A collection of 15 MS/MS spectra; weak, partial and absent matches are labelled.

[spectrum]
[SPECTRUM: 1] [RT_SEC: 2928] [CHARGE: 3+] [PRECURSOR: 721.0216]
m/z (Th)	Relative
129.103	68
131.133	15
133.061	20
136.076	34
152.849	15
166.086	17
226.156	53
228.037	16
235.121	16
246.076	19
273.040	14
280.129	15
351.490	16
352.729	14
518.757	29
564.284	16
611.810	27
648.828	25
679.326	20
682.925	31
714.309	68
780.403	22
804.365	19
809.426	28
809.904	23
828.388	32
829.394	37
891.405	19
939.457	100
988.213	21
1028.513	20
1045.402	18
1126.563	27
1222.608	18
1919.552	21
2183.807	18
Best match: DSREPEPKPPPPAEEPKNF, probability 90%
Mass error: -2.7 ppm
Taxon: Trichoplusia ni
Peak annotations: 166.086 (y1), 280.129 (y2), 1028.513 (y9), 1222.608 (y11), 611.810 (y11²⁺), 714.309 (b6), 939.457 (b8), 518.757 (b9²⁺), 780.403 (y14-NH3²⁺)

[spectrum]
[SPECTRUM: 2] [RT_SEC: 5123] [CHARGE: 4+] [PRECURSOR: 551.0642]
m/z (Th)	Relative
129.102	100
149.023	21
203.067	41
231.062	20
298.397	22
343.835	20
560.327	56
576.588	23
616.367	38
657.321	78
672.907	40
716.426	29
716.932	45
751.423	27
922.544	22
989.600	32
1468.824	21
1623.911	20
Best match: DDLKGQISLLEKELSKEKK, probability 90%
Mass error: -1.7 ppm
Taxon: Trichoplusia ni
Peak annotations: 989.600 (y8), 616.367 (y10²⁺), 672.907 (y11²⁺), 716.426 (y12²⁺), 231.062 (b2), 657.321 (b6), 129.102 (y1-H2O), 203.067 (a2), 716.932 (y12²⁺ isotope)

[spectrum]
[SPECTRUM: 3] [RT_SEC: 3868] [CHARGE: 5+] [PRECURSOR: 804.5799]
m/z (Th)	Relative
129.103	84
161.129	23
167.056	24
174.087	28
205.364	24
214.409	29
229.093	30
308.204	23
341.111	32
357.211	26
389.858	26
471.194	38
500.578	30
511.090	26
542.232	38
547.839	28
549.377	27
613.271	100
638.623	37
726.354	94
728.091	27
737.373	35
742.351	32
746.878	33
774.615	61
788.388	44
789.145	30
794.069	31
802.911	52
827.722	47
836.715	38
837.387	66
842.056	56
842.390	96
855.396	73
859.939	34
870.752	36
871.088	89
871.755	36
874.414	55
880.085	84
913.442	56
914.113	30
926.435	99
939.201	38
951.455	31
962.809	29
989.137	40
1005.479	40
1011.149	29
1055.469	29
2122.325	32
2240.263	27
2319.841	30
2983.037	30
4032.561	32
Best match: DLKLHSISC(cam)HATQINC(cam)EKC(cam)NNIVNNEAELAAHNNS, probability 90%
Mass error: +3.8 ppm
Taxon: Trichoplusia ni
Peak annotations: 471.194 (y4), 542.232 (y5), 613.271 (y6), 726.354 (y7), 855.396 (y8), 926.435 (y9), 1055.469 (y10), 357.211 (b3), 802.911 (b14²⁺), 859.939 (b15²⁺), 842.056 (b21³⁺), 837.387 (y8-H2O), 737.373 (b13-H2O²⁺), 842.390 (b21³⁺ isotope)

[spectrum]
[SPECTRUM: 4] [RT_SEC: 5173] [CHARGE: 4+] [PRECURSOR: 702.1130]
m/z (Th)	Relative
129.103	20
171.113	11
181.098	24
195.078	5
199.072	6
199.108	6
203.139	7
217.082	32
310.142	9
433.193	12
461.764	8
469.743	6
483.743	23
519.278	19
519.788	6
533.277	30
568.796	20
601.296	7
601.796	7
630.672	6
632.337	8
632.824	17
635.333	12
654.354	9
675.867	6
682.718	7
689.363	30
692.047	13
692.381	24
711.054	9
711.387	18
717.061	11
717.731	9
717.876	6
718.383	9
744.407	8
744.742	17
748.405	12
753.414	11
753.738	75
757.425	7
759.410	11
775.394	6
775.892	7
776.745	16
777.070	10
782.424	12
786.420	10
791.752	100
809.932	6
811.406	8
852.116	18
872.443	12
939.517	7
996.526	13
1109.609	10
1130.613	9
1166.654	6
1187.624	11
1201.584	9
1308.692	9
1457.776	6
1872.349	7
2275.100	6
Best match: DSRGDGKIHVAQIGDALRALGQNPTES, probability 99%
Mass error: +2.3 ppm
Taxon: Trichoplusia ni
Peak annotations: 433.193 (y4), 1109.609 (y21²⁺), 483.743 (b9²⁺), 533.277 (b10²⁺), 568.796 (b11²⁺), 632.824 (b12²⁺), 689.363 (b13²⁺), 717.876 (b14²⁺), 775.394 (b15²⁺), 630.672 (b18³⁺), 654.354 (b19³⁺), 692.047 (b20³⁺), 711.054 (b21³⁺), 753.738 (b22³⁺), 791.752 (b23³⁺), 217.082 (y2-H2O), 811.406 (b8-H2O), 171.113 (internal VA), 181.098 (internal PT-H2O), 199.108 (internal PT), 692.381 (b20³⁺ isotope), 711.387 (b21³⁺ isotope), 718.383 (b14²⁺ isotope), 775.892 (b15²⁺ isotope)

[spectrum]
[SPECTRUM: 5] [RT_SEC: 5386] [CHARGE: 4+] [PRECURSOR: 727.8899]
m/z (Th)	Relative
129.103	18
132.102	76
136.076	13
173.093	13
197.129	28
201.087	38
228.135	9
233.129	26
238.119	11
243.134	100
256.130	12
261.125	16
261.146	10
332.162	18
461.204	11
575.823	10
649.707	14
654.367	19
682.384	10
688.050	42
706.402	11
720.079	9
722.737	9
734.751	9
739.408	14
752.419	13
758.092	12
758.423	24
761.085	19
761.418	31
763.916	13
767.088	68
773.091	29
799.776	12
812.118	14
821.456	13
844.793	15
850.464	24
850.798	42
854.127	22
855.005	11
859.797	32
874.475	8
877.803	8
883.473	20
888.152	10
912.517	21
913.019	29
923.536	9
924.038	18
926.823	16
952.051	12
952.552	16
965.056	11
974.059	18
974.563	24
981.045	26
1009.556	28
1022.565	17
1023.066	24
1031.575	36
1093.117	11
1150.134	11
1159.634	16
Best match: DPLNPRLHAQRLDLALHTPGTPYAEL, probability 90%
Mass error: -1.7 ppm
Taxon: Trichoplusia ni
Peak annotations: 132.102 (y1), 261.146 (y2), 706.402 (b12²⁺), 763.916 (b13²⁺), 912.517 (b16²⁺), 981.045 (b17²⁺), 654.367 (b17³⁺), 1031.575 (b18²⁺), 688.050 (b18³⁺), 739.408 (b20³⁺), 773.091 (b21³⁺), 859.797 (b23³⁺), 883.473 (b24³⁺), 243.134 (y2-H2O), 1022.565 (b18-H2O²⁺), 1023.066 (b18-NH3²⁺), 1150.134 (b21-H2O²⁺), 238.119 (internal TPG-H2O), 256.130 (internal TPG), 332.162 (internal PYA), 461.204 (internal PYAE), 136.076 (imm Y), 913.019 (b16²⁺ isotope)

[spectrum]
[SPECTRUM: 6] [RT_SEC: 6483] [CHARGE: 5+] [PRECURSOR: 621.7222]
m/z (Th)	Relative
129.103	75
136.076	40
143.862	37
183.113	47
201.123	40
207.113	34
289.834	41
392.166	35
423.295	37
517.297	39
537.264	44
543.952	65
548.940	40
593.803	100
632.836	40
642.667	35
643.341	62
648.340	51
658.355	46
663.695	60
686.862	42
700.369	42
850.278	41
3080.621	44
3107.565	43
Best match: DRLRAAGDSMLVSKEVIEQMNIMQKEL, probability 90%
Mass error: -2.6 ppm
Taxon: Trichoplusia ni
Peak annotations: 517.297 (y4), 648.340 (y5), 537.264 (b10²⁺), 593.803 (b11²⁺), 643.341 (b12²⁺), 686.862 (b13²⁺), 543.952 (b15³⁺), 700.369 (b19³⁺)

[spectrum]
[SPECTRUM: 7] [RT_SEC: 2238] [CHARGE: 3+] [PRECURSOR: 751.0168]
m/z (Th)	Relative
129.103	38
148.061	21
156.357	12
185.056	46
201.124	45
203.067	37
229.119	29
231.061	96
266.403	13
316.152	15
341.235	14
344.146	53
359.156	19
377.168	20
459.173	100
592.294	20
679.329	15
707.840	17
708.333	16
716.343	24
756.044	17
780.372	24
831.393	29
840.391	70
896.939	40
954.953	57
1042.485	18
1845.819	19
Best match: DDLDIGNTENQKQTSSKQTE, probability 90%
Mass error: +1.7 ppm
Taxon: Trichoplusia ni
Peak annotations: 148.061 (y1), 377.168 (y3), 592.294 (y5), 679.329 (y6), 780.372 (y7), 840.391 (y15²⁺), 896.939 (y16²⁺), 231.061 (b2), 344.146 (b3), 459.173 (b4), 359.156 (y3-H2O), 831.393 (y15-H2O²⁺), 203.067 (a2), 316.152 (a3), 201.124 (internal DL-CO), 229.119 (internal DL)

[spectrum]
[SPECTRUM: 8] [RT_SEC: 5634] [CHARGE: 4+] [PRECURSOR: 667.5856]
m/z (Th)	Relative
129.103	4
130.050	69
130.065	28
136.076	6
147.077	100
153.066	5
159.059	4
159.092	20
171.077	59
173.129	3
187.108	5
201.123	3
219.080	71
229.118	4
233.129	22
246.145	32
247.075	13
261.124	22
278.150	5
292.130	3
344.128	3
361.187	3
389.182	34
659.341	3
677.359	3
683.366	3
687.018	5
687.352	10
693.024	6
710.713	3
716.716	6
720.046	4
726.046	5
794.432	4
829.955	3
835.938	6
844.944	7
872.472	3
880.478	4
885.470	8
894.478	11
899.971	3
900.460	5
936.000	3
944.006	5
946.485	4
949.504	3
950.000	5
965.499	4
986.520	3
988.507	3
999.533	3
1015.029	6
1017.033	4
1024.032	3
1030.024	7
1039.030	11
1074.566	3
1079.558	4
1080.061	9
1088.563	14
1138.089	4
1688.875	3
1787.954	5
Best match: DMPYQPFSKGDRLGKISDWTVVQ, probability 60%
Peak annotations: 147.077 (y1), 246.145 (y2), 247.075 (b2), 344.128 (b3), 130.050 (y1-NH3), 229.118 (y2-NH3), 219.080 (a2), 173.129 (internal IS-CO), 201.123 (internal IS), 233.129 (internal PY-CO), 261.124 (internal PY), 292.130 (internal YQ), 389.182 (internal PYQ), 136.076 (imm Y), 159.092 (imm W)

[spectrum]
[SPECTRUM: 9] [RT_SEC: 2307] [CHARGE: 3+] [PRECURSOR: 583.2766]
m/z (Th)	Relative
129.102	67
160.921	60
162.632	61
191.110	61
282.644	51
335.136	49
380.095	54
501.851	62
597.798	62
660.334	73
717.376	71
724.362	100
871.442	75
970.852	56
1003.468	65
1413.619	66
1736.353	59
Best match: DGQQYREPGPQGPYR, probability 90%
Mass error: +0.3 ppm
Taxon: Trichoplusia ni
Peak annotations: 717.376 (y6), 871.442 (y8), 660.334 (y11²⁺), 724.362 (y12²⁺)

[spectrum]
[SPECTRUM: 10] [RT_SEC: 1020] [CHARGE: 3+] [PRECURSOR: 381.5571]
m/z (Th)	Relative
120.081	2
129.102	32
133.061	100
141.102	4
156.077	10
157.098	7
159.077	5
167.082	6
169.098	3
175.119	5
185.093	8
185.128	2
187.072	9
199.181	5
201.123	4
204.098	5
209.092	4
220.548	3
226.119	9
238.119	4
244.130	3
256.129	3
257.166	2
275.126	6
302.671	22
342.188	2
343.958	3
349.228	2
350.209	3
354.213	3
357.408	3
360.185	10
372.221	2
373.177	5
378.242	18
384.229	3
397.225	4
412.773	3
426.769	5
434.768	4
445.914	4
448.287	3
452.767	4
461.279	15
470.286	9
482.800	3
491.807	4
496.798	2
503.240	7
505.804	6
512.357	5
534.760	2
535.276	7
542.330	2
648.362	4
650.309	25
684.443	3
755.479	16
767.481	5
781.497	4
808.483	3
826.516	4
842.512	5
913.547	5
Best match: DKKKLAAPSAN, probability 99%
Mass error: +3.4 ppm
Taxon: Trichoplusia ni
Peak annotations: 133.061 (y1), 204.098 (y2), 244.130 (b2), 372.221 (b3), 684.443 (b6), 755.479 (b7), 378.242 (b7²⁺), 426.769 (b8²⁺), 470.286 (b9²⁺), 505.804 (b10²⁺), 187.072 (y2-NH3), 226.119 (b2-H2O), 354.213 (b3-H2O), 461.279 (b9-H2O²⁺), 496.798 (b10-H2O²⁺), 141.102 (internal AP-CO), 157.098 (internal PS-CO), 159.077 (internal SA), 167.082 (internal PS-H2O), 169.098 (internal AP), 185.093 (internal PS), 185.128 (internal LA), 238.119 (internal APS-H2O), 256.129 (internal APS)

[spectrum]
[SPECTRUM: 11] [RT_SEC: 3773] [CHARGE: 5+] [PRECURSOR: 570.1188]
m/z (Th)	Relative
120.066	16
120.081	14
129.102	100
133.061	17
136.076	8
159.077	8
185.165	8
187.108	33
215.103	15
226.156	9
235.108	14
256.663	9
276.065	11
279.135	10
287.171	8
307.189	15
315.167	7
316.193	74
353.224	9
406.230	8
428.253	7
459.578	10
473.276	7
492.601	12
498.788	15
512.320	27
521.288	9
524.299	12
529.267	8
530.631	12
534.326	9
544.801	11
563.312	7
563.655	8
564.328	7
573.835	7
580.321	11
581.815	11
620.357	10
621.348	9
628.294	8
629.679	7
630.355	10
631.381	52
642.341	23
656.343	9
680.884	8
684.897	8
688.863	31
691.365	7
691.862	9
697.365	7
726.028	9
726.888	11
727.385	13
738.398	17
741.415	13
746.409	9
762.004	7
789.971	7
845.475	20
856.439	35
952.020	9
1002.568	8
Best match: DVKEGIVDPKTGHVIVASGVVDPKTGKT, probability 99%
Mass error: +0.9 ppm
Taxon: Trichoplusia ni
Peak annotations: 120.066 (y1), 406.230 (y4), 534.326 (y5), 631.381 (y6), 316.193 (y6²⁺), 746.409 (y7), 845.475 (y8), 544.801 (y11²⁺), 580.321 (y12²⁺), 215.103 (b2), 529.267 (b5), 642.341 (b6), 741.415 (b7), 856.439 (b8), 688.863 (b13²⁺), 459.578 (b13³⁺), 738.398 (b14²⁺), 492.601 (b14³⁺), 952.020 (b19²⁺), 287.171 (y3-H2O), 307.189 (y6-H2O²⁺), 621.348 (y13-NH3²⁺), 187.108 (a2), 159.077 (internal TG), 226.156 (internal PK), 315.167 (internal KEG), 428.253 (internal KEGI), 512.320 (internal PKTGK), 521.288 (internal PKTGH), 620.357 (internal PKTGHV)

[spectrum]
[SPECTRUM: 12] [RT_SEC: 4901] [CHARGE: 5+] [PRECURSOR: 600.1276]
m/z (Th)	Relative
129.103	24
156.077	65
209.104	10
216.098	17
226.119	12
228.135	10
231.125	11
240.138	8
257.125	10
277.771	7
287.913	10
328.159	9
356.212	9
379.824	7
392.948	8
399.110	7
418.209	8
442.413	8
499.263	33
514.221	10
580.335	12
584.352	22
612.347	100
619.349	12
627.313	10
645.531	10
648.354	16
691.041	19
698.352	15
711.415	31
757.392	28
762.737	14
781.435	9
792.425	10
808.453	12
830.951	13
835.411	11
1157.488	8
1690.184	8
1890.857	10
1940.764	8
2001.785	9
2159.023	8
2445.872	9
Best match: DRINIVSQQSTARPGAIIQLHAIADATH, probability 90%
Mass error: +2.2 ppm
Taxon: Trichoplusia ni
Peak annotations: 156.077 (y1), 257.125 (y2), 328.159 (y3), 514.221 (y5), 627.313 (y6), 698.352 (y7), 835.411 (y8), 418.209 (y8²⁺), 619.349 (y18³⁺), 648.354 (y19³⁺), 691.041 (y20³⁺), 762.737 (y22³⁺), 499.263 (b4), 612.347 (b5), 711.415 (b6), 356.212 (b6²⁺), 584.352 (a5), 209.104 (internal HA), 216.098 (internal SQ), 226.119 (internal PGA), 228.135 (internal IN)

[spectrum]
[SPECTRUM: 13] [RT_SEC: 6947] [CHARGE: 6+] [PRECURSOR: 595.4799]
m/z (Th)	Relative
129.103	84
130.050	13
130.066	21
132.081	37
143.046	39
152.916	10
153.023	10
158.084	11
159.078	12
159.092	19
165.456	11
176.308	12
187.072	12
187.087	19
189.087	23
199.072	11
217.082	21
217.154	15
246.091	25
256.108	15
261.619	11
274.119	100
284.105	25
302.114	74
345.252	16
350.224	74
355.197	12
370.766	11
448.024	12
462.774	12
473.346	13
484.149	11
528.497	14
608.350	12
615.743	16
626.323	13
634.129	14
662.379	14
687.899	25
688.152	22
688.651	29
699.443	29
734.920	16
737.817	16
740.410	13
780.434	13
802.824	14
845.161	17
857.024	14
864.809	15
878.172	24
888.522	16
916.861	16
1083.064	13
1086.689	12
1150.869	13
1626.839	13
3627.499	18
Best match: DWMNSGESEETVKKYAEAVRKLFGLPEKKVV, probability 60%
Peak annotations: 217.154 (y2), 345.252 (y3), 473.346 (y4), 699.443 (y6), 350.224 (y6²⁺), 857.024 (y15²⁺), 916.861 (y24³⁺), 302.114 (b2), 284.105 (b2-H2O), 274.119 (a2), 355.197 (internal PEK), 159.092 (imm W)

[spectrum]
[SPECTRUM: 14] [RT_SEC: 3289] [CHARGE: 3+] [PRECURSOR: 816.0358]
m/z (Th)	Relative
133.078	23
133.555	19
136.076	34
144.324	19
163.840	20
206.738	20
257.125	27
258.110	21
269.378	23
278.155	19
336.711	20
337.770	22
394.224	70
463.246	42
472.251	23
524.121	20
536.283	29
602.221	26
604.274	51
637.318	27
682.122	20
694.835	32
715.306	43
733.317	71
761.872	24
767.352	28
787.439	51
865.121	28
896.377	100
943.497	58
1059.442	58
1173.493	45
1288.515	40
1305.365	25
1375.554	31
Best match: DKRSQSIQQSDNYYEDGHLY, probability 90%
Mass error: +0.9 ppm
Taxon: Trichoplusia ni
Peak annotations: 604.274 (y5), 733.317 (y6), 896.377 (y7), 1059.442 (y8), 1173.493 (y9), 1288.515 (y10), 1375.554 (y11), 943.497 (b8), 472.251 (b8²⁺), 536.283 (b9²⁺), 637.318 (b11²⁺), 715.306 (y6-H2O), 463.246 (b8-H2O²⁺), 767.352 (b13-NH3²⁺), 257.125 (internal QQ), 136.076 (imm Y)

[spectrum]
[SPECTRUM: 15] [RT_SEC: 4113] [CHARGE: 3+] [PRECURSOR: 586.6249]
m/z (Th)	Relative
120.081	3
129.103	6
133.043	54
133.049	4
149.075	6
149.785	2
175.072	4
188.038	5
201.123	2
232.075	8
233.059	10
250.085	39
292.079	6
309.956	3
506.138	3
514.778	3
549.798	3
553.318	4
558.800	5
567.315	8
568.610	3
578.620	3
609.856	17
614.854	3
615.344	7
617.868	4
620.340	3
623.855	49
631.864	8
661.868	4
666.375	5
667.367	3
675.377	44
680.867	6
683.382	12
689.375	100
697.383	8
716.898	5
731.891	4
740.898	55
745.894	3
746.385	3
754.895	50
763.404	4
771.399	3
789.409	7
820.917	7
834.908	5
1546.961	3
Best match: DTPRVHRLSALMMC(cam)A, probability 90%
Mass error: -0.4 ppm
Taxon: Trichoplusia ni
Peak annotations: 250.085 (y2), 771.399 (y13²⁺), 567.315 (b10²⁺), 623.855 (b11²⁺), 689.375 (b12²⁺), 754.895 (b13²⁺), 834.908 (b14²⁺), 232.075 (y2-H2O), 558.800 (b10-NH3²⁺), 614.854 (b11-H2O²⁺), 615.344 (b11-NH3²⁺), 680.867 (b12-NH3²⁺), 745.894 (b13-H2O²⁺), 746.385 (b13-NH3²⁺), 201.123 (internal LS), 292.079 (internal MC(cam)), 133.043 (imm C(cam))

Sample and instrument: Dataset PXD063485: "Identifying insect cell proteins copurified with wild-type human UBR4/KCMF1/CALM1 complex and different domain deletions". Sample species: Trichoplusia ni. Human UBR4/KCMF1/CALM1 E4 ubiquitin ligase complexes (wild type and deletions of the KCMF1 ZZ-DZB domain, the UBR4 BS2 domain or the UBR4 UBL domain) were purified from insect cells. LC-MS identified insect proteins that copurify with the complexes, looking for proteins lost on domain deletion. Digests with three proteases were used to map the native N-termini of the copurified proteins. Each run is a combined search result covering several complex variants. Digestion of the proteins employed Asp-N. The instrument in this experiment was Orbitrap Exploris 480; ions were fragmented by HCD.